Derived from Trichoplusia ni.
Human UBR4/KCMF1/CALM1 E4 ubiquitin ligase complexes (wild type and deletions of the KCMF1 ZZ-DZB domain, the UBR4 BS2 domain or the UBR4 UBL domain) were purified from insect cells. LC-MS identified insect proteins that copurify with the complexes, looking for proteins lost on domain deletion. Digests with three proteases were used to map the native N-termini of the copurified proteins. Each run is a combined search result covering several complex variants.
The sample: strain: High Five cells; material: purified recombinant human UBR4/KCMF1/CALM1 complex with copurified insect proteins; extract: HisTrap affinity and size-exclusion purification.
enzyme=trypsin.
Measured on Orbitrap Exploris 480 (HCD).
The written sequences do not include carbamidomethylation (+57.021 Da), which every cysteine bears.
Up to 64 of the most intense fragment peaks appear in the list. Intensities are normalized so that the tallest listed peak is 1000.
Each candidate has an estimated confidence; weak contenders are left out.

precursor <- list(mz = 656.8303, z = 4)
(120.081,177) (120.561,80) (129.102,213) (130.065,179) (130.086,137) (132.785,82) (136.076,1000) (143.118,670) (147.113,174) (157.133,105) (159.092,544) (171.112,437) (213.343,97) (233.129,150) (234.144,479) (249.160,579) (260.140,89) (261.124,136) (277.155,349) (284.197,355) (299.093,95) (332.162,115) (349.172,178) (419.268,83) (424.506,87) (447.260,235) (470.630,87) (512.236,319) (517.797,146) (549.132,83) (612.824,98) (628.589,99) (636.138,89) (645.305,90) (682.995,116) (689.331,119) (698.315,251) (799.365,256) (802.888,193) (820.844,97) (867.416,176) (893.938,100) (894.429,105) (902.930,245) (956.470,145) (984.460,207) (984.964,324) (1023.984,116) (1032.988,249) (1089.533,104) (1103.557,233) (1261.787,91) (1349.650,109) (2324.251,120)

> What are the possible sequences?
GLLYIPYAELREPFYTWYDSK
Est. probability: 99%

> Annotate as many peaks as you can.
136.076	imm. Y
143.118	a2
249.160	int LY-CO
159.092	imm. W
234.144	y2
171.112	b2
284.197	b3
277.155	int LY
984.964	y15++ 13C
512.236	y4
799.365	y6
698.315	y5
1032.988	y16++
902.930	y14++
447.260	b4
129.102	y1-H2O
984.460	y15++
802.888	y12++
349.172	y3
120.081	imm. F
867.416	y13++
147.113	y1
233.129	int PY-CO
130.086	y1-NH3
261.124	int PY
1023.984	y16-H2O++
332.162	int PYA
1089.533	y17++
419.268	a4

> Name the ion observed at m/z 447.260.
For m/z 447.260, the assignment is b4: the first 4 residues (GLLY), charge 1+.

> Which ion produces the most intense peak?
Ion imm. Y is the peak at m/z 136.076: the immonium ion of tyrosine.

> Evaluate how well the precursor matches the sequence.
Calculated m/z: 656.8322; error: -3.0 ppm.